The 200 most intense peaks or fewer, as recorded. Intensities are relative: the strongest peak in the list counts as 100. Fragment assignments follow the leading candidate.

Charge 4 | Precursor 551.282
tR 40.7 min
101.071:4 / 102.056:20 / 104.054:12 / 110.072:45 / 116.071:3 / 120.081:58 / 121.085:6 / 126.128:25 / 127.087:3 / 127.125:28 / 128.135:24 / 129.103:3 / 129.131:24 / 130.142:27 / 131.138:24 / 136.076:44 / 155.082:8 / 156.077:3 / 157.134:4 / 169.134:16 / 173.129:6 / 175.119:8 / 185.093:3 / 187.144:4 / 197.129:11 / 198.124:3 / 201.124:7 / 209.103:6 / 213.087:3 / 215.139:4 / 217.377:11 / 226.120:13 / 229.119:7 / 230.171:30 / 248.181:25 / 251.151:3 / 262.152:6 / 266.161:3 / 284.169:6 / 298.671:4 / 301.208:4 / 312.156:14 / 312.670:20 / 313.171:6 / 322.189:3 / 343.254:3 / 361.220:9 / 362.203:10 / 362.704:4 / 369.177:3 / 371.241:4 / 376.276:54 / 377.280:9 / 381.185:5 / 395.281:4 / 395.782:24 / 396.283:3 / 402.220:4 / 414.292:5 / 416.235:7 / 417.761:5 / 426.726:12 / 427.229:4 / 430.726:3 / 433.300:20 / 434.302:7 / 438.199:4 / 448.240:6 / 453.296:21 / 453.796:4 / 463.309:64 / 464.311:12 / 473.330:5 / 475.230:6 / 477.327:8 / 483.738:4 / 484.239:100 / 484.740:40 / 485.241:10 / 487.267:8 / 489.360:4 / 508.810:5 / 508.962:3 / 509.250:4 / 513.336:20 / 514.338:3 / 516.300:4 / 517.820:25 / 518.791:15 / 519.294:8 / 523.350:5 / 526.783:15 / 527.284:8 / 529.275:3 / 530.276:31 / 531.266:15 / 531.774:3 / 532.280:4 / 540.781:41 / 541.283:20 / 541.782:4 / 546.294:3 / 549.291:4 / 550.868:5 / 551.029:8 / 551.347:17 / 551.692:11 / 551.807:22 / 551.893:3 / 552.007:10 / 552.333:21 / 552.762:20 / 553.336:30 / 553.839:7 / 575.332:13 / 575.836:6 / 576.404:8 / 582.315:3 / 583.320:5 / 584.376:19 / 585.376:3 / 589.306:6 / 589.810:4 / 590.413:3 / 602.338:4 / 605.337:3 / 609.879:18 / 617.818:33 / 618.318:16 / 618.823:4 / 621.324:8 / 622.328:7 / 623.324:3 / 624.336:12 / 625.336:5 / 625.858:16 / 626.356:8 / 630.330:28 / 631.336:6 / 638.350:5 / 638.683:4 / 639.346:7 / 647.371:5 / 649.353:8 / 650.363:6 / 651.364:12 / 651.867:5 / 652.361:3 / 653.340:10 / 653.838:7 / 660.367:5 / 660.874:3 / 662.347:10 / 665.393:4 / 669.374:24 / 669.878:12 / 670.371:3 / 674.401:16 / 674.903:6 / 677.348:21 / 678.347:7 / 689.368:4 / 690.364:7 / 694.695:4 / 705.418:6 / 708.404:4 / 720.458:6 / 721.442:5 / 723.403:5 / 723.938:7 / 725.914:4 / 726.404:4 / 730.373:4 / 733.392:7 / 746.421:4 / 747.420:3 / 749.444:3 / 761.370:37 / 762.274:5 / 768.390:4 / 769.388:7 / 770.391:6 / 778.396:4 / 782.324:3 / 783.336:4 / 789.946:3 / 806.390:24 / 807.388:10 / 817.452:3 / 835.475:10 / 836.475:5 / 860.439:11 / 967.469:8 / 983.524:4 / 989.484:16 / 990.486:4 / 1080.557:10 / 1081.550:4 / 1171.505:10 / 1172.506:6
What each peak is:
102.056	immonium E
120.081	immonium F
121.085	immonium F isotope
126.128	tag reporter
127.125	tag reporter
128.135	tag reporter
129.131	tag reporter
130.142	tag reporter
131.138	tag reporter
136.076	immonium Y
230.171	tag ion
301.208	b1
312.156	int(DPV)
369.177	int(PVDG)
376.276	y1
377.280	y1 isotope
416.235	b2
463.309	y2
464.311	y2 isotope
516.300	y8++
530.276	b3
649.353	a4
677.348	b4
678.347	b4 isotope
778.396	a5
806.390	b5
807.388	b5 isotope
835.475	y6
836.475	y6 isotope
1171.505	b8
1172.506	b8 isotope
Shortlist: {"(tmt)-ADNFEYSDPVDGSISK(tmt)": "99%"}
Modifications: a TMT 6/10/11-plex tag on the N-terminus and a TMT 6/10/11-plex tag on K16 | Intensity explained: 28% | Cleavages seen: 9 of 15 | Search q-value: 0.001 | Taxon: Rattus norvegicus | Observed mass: 2201.099 Da | Residues whose order the peaks leave open: Y6-D8, P9-V10, D11-I14

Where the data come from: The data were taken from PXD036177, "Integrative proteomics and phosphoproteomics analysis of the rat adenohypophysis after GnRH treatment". Sample organism: Rattus norvegicus. Digestion: trypsin. Measured on Q Exactive HF (HCD).